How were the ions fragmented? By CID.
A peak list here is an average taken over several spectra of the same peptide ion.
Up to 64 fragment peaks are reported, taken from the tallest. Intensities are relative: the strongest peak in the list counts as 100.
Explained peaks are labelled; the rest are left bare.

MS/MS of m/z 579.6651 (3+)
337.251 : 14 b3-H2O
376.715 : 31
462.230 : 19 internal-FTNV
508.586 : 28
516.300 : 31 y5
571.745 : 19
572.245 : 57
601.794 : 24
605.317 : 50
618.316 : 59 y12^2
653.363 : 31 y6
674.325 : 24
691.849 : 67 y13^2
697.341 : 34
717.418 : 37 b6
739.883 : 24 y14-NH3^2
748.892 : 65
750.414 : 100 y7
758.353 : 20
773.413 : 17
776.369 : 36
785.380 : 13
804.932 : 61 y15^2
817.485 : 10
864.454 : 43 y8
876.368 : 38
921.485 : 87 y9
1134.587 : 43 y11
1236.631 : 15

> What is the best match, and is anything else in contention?
KIIFTNVGNPHALGQK
Certainty: confident, 99%